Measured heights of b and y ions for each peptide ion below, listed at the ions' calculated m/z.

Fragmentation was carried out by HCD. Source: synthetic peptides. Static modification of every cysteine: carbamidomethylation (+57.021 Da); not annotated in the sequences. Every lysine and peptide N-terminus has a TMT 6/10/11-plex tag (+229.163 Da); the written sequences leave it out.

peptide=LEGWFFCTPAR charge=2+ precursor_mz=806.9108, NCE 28
175.1190 45 [y1]
343.2088 20 [y3]
343.2543 64 [b1]
472.2969 100 [b2]
529.3184 19 [b3]
604.2872 11 [y5]
715.3976 37 [b4]
751.3556 18 [y6]
862.4661 40 [b5]
898.4240 33 [y7]
1009.5345 28 [b6]
1141.5248 75 [y9]
1169.5651 17 [b7]
1270.5674 100 [y10]
1438.7026 17 [b10]

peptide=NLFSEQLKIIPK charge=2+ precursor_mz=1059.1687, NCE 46
344.2131 100 [b1]
376.2757 32 [y1]
457.2972 52 [b2]
473.3285 90 [y2]
586.4125 9 [y3]
604.3656 39 [b3]
691.3976 21 [b4]
699.4966 3 [y4]
709.9240 17 [b8++]
820.4402 42 [b5]
948.4988 52 [b6]
1061.5829 24 [b7]
1418.8408 9 [b8]

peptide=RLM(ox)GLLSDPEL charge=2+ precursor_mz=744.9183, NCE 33
261.1445 1 [y2]
358.1973 23 [y3]
386.2713 1 [b1]
408.7518 1 [b5++]
465.2938 3 [b6++]
473.2242 2 [y4]
508.8098 2 [b7++]
566.3233 100 [b8++]
614.8497 3 [b9++]
679.3710 15 [b10++]
816.4963 1 [b5]
929.5804 2 [b6]
1016.6124 2 [b7]
1131.6394 11 [b8]

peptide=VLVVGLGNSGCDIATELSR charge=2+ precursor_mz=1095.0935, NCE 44
175.1190 23 [y1]
262.1510 6 [y2]
329.2386 100 [b1]
375.2350 14 [y3]
442.3227 99 [b2]
504.2776 3 [y4]
541.3911 46 [b3]
605.3253 3 [y5]
640.4595 14 [b4]
676.3624 6 [y6]
697.4810 20 [b5]
789.4465 32 [y7]
810.5651 5 [b6]
867.5865 4 [b7]
904.4734 3 [y8]
981.6295 2 [b8]
1064.5040 1 [y9]
1121.5255 4 [y10]
1208.5576 2 [y11]
1379.6219 3 [y13]
1400.7405 2 [b12]
1549.7275 4 [y15]
1648.7959 2 [y16]
1860.9484 1 [y18]

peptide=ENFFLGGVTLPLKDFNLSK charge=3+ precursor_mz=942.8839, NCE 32
359.2128 25 [b1]
376.2757 17 [y1]
463.3078 25 [y2]
473.2557 17 [b2]
576.3918 8 [y3]
620.3242 25 [b3]
655.3976 17 [y7++]
690.4348 8 [y4]
760.4661 100 [y9++]
767.3926 33 [b4]
817.0081 17 [y10++]
837.5032 33 [y5]
867.5319 25 [y11++]
880.4766 33 [b5]
938.0609 17 [b13++]
945.5768 8 [y13++]
952.5301 17 [y6]
974.0876 33 [y14++]
994.5195 17 [b7]
995.5743 33 [b14++]
1030.6296 17 [y15++]
1093.5880 8 [b8]
1104.1638 8 [y16++]
1194.6356 8 [b9]

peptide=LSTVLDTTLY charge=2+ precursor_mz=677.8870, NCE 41
182.0812 5 [y1]
295.1652 4 [y2]
343.2543 10 [b1]
430.2863 9 [b2]
531.3340 51 [b3]
630.4024 100 [b4]
743.4865 34 [b5]
858.5134 52 [b6]
959.5611 6 [b7]
1060.6088 2 [b8]